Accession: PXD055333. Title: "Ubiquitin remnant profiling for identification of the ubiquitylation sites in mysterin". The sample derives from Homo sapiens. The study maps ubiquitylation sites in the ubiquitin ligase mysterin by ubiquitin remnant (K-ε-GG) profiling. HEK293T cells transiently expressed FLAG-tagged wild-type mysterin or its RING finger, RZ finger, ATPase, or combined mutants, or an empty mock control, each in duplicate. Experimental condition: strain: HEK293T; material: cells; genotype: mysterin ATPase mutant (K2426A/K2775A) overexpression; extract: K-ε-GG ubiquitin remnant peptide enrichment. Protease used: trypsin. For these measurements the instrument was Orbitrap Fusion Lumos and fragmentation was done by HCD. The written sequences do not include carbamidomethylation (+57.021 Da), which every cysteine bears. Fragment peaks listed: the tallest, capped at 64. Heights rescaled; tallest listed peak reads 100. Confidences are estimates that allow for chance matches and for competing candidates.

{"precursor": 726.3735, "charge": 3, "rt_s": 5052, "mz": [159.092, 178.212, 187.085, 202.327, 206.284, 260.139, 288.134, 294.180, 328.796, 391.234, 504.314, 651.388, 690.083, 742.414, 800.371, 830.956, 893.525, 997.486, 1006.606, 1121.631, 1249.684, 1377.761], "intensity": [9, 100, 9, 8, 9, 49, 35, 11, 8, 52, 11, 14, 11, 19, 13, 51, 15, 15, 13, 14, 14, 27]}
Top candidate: TWNDPSVQQDIK(+114.04)FLPFK
Estimated probability: 0.99
PTMs: a diglycine remnant of ubiquitin on K12
Chemical formula: C101H149N25O29
Calculated monoisotopic mass: 2176.0953 Da
Explained intensity: 65%
Taxon: Homo sapiens
Measured neutral mass: 2176.099 Da
Residues whose order the peaks leave open: T1-W2, N3-D4, P5-V7, F16-K17
Labelled peaks: immonium W (159.092), a2 (260.139), b2 (288.134), y2 (294.180), y3 (391.234), y4 (504.314), y5 (651.388), b7 (800.371), y13++ (830.956), y6 (893.525), y7 (1006.606), y8 (1121.631), y9 (1249.684), y10 (1377.761)